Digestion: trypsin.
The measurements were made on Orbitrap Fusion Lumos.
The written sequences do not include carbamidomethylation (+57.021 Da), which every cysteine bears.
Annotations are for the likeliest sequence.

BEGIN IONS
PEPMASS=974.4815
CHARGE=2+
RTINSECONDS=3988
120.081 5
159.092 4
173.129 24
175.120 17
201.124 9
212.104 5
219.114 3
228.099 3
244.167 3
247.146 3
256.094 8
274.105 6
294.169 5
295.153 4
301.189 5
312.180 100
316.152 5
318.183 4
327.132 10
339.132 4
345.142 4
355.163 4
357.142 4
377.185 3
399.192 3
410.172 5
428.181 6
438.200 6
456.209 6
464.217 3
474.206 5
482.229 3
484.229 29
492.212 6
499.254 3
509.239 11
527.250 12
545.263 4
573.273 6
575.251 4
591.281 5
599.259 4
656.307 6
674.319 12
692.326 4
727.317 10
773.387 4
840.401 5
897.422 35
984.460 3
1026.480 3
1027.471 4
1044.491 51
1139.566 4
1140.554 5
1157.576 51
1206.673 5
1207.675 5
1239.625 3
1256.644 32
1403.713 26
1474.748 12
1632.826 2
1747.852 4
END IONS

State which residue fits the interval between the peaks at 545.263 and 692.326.
Subtraction gives 147.063, which matches the residue mass of phenylalanine (F) (147.068).

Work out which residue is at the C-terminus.
The residue is arginine (R).

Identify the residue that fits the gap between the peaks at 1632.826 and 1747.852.
They sit 115.026 apart, and that matches aspartate (D) (residue mass 115.027).

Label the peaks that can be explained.
175.120 y1 +R
312.180 y2 +H
484.229 y4 +GD
599.259 y5 +D
727.317 y6 +Q
840.401 y7 +I
897.422 y8 +G
1044.491 y9 +F
1157.576 y10 +I
1256.644 y11 +V
1403.713 y12 +F
1474.748 y13 +A
1632.826 y15 +GT
1747.852 y16 +D
201.124 b2 +TV
316.152 b3 +D
545.263 b6 +GTA
692.326 b7 +F
294.169 y2-H2O
295.153 y2-NH3
1026.480 y9-H2O
1027.471 y9-NH3
1139.566 y10-H2O
1140.554 y10-NH3
1239.625 y11-NH3
355.163 b4-H2O
456.209 b5-H2O
527.250 b6-H2O
674.319 b7-H2O
773.387 b8-H2O
173.129 a2
219.114 int(AF)
247.146 int(FV)
256.094 int(DGT-H2O)
274.105 int(DGT)
318.183 int(AFV)
345.142 int(DGTA)
377.185 int(GTAF)
120.081 immonium F

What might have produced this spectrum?
TVDGTAFVIFGIQDGDHR, firm

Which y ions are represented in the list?
y1, y2, y4, y5, y6, y7, y8, y9, y10, y11, y12, y13, y15 and y16.

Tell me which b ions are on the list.
b2, b3, b6 and b7.